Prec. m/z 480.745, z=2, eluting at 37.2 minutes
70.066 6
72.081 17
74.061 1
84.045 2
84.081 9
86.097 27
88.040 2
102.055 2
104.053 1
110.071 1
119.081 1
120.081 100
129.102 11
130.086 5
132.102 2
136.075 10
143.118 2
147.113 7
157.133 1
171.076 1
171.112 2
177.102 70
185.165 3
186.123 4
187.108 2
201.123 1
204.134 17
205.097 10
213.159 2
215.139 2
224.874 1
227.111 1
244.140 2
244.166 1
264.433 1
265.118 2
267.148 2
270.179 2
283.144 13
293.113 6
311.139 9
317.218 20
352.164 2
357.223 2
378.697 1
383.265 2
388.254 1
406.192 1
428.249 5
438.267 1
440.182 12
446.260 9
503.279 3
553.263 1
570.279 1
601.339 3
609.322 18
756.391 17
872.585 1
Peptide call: GFFYELGK
Probability correct: 99%
Modified residues: none
Theoretical neutral mass: 959.4753 Da
Matched intensity: 85%
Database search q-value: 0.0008
Source protein: Indolepyruvate oxidoreductase subunit IorA (iorA, E6MF40)
Protein positions: 347-354
Precursor neutral mass: 959.475 Da
Order not fixed by the main ion series: G1-F2
Peak assignments: 147.113 -> y1 | 204.134 -> y2 | 317.218 -> y3 | 446.260 -> y4 | 609.322 -> y5 | 756.391 -> y6 | 378.697 -> y6 2+ | 205.097 -> b2 | 352.164 -> b3 | 129.102 -> y1-H2O | 130.086 -> y1-NH3 | 186.123 -> y2-H2O | 187.108 -> y2-NH3 | 428.249 -> y4-H2O | 177.102 -> a2 | 143.118 -> int(LG-CO) | 171.112 -> int(LG) | 265.118 -> int(YE-CO) | 283.144 -> int(FY-CO) | 293.113 -> int(YE) | 311.139 -> int(FY) | 440.182 -> int(FYE) | 553.263 -> int(FYEL) | 84.045 -> imm E-H2O | 84.081 -> imm K-NH3 | 86.097 -> imm L/I | 102.055 -> imm E | 120.081 -> imm F | 136.075 -> imm Y

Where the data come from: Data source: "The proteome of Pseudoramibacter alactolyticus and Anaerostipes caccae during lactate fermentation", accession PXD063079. The study covers Anaerostipes caccae and Pseudoramibacter alactolyticus. Experimental condition: material: cells; time: mid-exponential phase. The peptides result from digestion with trypsin. The mass spectrometer used was Q Exactive, with HCD as the fragmentation method.